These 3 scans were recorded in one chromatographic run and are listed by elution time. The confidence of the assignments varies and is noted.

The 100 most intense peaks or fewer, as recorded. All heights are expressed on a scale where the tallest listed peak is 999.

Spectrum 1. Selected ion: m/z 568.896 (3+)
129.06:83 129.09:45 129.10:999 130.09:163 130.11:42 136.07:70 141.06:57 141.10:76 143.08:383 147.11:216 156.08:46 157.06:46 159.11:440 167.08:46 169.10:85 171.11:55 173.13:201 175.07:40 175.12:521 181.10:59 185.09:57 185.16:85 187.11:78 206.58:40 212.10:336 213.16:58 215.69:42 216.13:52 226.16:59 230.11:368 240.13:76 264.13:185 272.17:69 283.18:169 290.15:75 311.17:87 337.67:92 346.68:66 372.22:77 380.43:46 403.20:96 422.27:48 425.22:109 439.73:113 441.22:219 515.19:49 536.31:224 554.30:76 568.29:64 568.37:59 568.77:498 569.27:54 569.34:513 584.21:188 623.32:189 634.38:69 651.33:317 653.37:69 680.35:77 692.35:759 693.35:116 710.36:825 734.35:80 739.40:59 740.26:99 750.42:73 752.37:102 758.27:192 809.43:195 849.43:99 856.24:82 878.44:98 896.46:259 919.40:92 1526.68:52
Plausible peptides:
* SSS[Phospho]HDFDPTDSSSKK: 40%
* SS[Phospho]SHDFDPTDSSSKK: 30%
* S[Phospho]SSHDFDPTDSSSKK: 20%
The doubt is over which residue is modified.
Species: Mus musculus; Precursor neutral mass: 1703.666 Da
Annotated peaks for the leading candidate: 147.11 -> y1, 536.31 -> y5, 651.33 -> y6, 752.37 -> y7, 849.43 -> y8, 425.22 -> y8++, 175.07 -> b2, 856.24 -> b7, 129.10 -> y1-H2O, 130.09 -> y1-NH3, 216.13 -> y4-H2O++, 157.06 -> b2-H2O, 758.27 -> b7-H3PO4, 130.11 -> y1-H2O M+1

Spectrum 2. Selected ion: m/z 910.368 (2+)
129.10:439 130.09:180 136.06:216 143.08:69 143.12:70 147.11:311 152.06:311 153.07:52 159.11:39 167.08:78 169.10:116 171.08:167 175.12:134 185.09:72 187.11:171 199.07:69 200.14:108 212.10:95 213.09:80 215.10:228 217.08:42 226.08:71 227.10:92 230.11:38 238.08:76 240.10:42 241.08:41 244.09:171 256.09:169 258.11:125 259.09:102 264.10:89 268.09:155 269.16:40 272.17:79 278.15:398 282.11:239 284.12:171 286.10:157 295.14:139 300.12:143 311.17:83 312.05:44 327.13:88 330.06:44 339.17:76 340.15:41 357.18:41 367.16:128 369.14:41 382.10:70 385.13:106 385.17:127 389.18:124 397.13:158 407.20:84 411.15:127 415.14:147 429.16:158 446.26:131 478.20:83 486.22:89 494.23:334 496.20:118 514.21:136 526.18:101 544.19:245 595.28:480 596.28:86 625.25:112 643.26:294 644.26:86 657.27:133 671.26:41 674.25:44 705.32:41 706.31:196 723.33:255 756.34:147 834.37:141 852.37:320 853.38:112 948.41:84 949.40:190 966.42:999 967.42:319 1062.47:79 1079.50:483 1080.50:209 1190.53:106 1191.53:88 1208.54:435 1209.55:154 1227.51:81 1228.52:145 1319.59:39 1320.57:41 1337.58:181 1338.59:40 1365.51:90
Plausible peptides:
* VDS[Phospho]TEEINEQTSEMK: 99%
Calculated monoisotopic mass: 1818.7231 Da; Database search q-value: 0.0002; Species: Mus musculus; Precursor neutral mass: 1818.721 Da; Order not shown by the fragments: V1-D2
Annotated peaks: 147.11 -> y1, 278.15 -> y2, 407.20 -> y3, 494.23 -> y4, 595.28 -> y5, 723.33 -> y6, 852.37 -> y7, 966.42 -> y8, 1079.50 -> y9, 1208.54 -> y10, 1337.58 -> y11, 215.10 -> b2, 382.10 -> b3, 129.10 -> y1-H2O, 130.09 -> y1-NH3, 389.18 -> y3-H2O, 705.32 -> y6-H2O, 706.31 -> y6-NH3, 834.37 -> y7-H2O, 948.41 -> y8-H2O, 949.40 -> y8-NH3, 1062.47 -> y9-NH3, 1190.53 -> y10-H2O, 1319.59 -> y11-H2O, 1320.57 -> y11-NH3, 284.12 -> b3-H3PO4, 385.17 -> b4-H3PO4, 514.21 -> b5-H3PO4, 643.26 -> b6-H3PO4, 756.34 -> b7-H3PO4, 187.11 -> a2, 199.07 -> int. SE-H2O, 212.10 -> int. QT-H2O, 217.08 -> int. SE, 226.08 -> int. NE-H2O, 230.11 -> int. QT, 240.10 -> int. EQ-H2O, 241.08 -> int. EE-H2O, 244.09 -> int. NE, 258.11 -> int. EQ, 259.09 -> int. EE, 339.17 -> int. EIN-H2O, 357.18 -> int. EIN, 486.22 -> int. EEIN, 596.28 -> y5 M+1, 644.26 -> b6-H3PO4 M+1, 853.38 -> y7 M+1, 967.42 -> y8 M+1, 1080.50 -> y9 M+1, 1191.53 -> y10-H2O M+1, 1209.55 -> y10 M+1, 1338.59 -> y11 M+1

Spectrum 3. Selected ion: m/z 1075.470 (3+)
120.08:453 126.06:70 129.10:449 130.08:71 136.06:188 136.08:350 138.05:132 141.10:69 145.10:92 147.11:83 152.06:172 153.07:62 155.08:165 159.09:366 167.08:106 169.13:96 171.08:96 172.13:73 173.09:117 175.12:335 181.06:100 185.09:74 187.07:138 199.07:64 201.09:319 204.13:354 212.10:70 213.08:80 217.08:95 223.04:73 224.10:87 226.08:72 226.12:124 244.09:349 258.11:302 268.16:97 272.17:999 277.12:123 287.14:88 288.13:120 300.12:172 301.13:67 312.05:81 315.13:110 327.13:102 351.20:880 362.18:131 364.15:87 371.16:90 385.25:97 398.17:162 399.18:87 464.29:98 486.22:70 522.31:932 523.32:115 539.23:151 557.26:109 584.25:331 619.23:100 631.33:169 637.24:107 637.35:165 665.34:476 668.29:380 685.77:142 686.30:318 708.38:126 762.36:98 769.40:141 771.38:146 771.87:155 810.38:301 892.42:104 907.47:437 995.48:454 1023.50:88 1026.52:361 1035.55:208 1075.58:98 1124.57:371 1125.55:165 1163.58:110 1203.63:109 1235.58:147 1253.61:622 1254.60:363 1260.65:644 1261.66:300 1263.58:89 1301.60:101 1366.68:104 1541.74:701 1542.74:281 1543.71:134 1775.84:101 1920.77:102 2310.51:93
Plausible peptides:
* GGEATWSGSEFEISFPDS[Phospho]PGAQAQADHLPR: 99%
Calculated monoisotopic mass: 3223.3884 Da; Species: Mus musculus; Precursor neutral mass: 3223.388 Da; Order not shown by the fragments: G1-E3, T5-S18, G20-A21, A23-Q24
Annotated peaks: 175.12 -> y1, 272.17 -> y2, 385.25 -> y3, 522.31 -> y4, 637.35 -> y5, 708.38 -> y6, 907.47 -> y8, 1035.55 -> y9, 1163.58 -> y11, 1260.65 -> y12, 244.09 -> b3, 315.13 -> b4, 665.34 -> y13-H3PO4++, 1541.74 -> y15-H3PO4, 771.38 -> y15-H3PO4++, 1775.84 -> y17-H3PO4, 226.08 -> b3-H2O, 398.17 -> b5-H2O, 584.25 -> b6-H2O, 287.14 -> a4, 226.12 -> int. PGA, 258.11 -> int. GEA, 364.15 -> int. SEF, 120.08 -> F immonium, 159.09 -> W immonium, 523.32 -> y4 M+1, 771.87 -> y15-H3PO4++ M+1, 1261.66 -> y12 M+1, 1542.74 -> y15-H3PO4 M+1

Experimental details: The sample derives from Mus musculus. The study tests whether the Src inhibitor peptide TAT-Cx43266-283 acts against lung cancer brain metastasis, using cancer stem cells from the murine LLC lung cancer line in vitro and as intracranial implants in immunocompetent mice. Phosphoproteomics of cells or brain tumour tissue was used to find signalling pathways changed by the peptide. Lysis in 8 M urea/HEPES with phosphatase inhibitors, reduction with DTT, alkylation with iodoacetamide, immobilized trypsin digestion, AssayMAP Bravo desalting and TiO2 phosphopeptide enrichment; LC-MS/MS on a Q Exactive. Sample conditions: extract: phosphopeptides (titanium dioxide enrichment). Enzymatic digestion was performed using trypsin. Instrument for these spectra: Q Exactive.